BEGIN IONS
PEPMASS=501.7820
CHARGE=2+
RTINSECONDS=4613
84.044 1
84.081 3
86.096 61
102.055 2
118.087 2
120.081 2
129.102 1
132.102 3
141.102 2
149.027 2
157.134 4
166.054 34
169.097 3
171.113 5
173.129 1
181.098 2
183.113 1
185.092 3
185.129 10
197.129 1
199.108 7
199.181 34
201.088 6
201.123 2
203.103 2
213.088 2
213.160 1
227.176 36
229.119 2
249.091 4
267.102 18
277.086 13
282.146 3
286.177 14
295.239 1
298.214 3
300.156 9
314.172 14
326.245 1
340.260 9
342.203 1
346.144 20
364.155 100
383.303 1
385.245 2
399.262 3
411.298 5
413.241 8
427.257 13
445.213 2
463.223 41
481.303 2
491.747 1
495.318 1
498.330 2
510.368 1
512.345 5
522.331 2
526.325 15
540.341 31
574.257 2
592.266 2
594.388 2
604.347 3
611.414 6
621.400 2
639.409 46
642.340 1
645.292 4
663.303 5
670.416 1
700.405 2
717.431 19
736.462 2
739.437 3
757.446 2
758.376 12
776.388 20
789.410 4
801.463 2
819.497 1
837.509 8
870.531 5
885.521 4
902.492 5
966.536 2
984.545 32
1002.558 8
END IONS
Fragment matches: y1 +M[+15.9949] = 166.05, y2 +T = 267.10, y3 +P = 364.16, y4 +V = 463.22, y5 +E = 592.27, y6 +A = 663.30, y7 +L = 776.39, b2 +IL = 227.18, b3 +L = 340.26, b4 +A = 411.30, b5 +E = 540.34, b6 +V = 639.41, b7 +P = 736.46, b8 +T = 837.51, y2-CH4SO = 203.10, y2-H2O = 249.09, y3-CH4SO = 300.16, y3-H2O = 346.14, y4-H2O = 445.21, y5-H2O = 574.26, y6-H2O = 645.29, y7-H2O = 758.38, b5-H2O = 522.33, b6-H2O = 621.40, b8-H2O = 819.50, a2 = 199.18, a4 = 383.30, a5 = 512.35, a6 = 611.41, parent = 1002.56, int LA-CO = 157.13, int PT-CO = 171.11, int PT-H2O = 181.10, int LA = 185.13, int VP = 197.13, int PT = 199.11, int AE = 201.09, int EV-CO = 201.12, int EV = 229.12, int LLA = 298.21, int LAE = 314.17, int LAEV = 413.24, int LLAE = 427.26, immonium E-H2O = 84.04, immonium L/I = 86.10, immonium E = 102.06
Possible peptides:
* ILLAEVPTM[+15.9949] [near certain]
Formula: C45H79N9O14S
Monoisotopic mass: 1001.5467 Da
Cleavages seen: 7 of 8
From protein: DNA-directed RNA polymerases I and III subunit RPAC1 (POLR1C, O15160)
Location: 79-87
Taxon: Homo sapiens
Precursor neutral mass: 1001.549 Da

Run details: In terms of species, the sample is from Homo sapiens. Experimental condition: run type: fraction series; strain: SK-N-MC expressing HLA-A*02:01; material: cells; health: Ewing sarcoma; treatment: untreated; extract: HLA class I peptides (bb7.2 immunoprecipitation); fraction: 8. No digest: the peptides were measured without adding a protease. The data come from Orbitrap Fusion.